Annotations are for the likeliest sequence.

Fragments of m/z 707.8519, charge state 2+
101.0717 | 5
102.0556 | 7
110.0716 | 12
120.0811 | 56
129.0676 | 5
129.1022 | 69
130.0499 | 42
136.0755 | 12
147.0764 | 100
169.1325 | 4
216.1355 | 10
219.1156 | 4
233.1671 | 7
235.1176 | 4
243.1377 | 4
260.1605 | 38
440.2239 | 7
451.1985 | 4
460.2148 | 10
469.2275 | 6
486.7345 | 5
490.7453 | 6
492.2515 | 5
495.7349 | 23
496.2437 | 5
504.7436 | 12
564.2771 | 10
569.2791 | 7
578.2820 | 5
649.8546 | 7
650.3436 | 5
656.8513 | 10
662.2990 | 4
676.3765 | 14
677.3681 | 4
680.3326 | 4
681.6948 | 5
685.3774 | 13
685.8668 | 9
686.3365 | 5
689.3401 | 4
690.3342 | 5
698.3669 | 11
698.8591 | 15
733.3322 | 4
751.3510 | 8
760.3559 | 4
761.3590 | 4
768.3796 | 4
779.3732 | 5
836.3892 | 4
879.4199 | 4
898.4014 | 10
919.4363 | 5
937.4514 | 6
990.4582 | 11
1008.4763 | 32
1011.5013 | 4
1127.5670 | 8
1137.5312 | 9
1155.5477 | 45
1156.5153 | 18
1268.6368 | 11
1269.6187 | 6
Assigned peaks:
147.08	y1 +Q
260.16	y2 +I
130.05	b1 +[+42.0106]-S
492.25	b4 +KPH
779.37	b7 +SEA
836.39	b8 +G
937.45	b9 +T
469.23	b9 2+
1008.48	b10 +A
504.74	b10 2+
1155.55	b11 +F
578.28	b11 2+
1268.64	b12 +I
129.07	y1-H2O
243.14	y2-NH3
690.33	b6-H2O
761.36	b7-H2O
919.44	b9-H2O
460.21	b9-H2O 2+
990.46	b10-H2O
495.73	b10-H2O 2+
1137.53	b11-H2O
569.28	b11-H2O 2+
102.06	a1
698.86	precursor-H2O 2+
219.12	internal AF
235.12	internal PH
451.20	internal PHSE
101.07	imm. Q
110.07	imm. H
120.08	imm. F
Peptide call: [+42.0106]-SKPHSEAGTAFIQ (confidence 65%) / SK[+42.0106]PHSEAGTAFIQ (confidence 35%)
Source protein: Pyruvate kinase PKM (PKM, P14618); Protein positions: 2-14; Protein's organism: Homo sapiens; Neutral mass: 1413.689 Da

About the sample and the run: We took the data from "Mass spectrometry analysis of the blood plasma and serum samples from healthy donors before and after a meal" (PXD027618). Source species: Homo sapiens. Sample conditions: material: blood serum; clinical group: healthy; extract: endogenous peptides (below 10 kDa ultrafiltrate, C18 desalted). No protease was used to prepare these peptides. Instrument used: Q Exactive HF.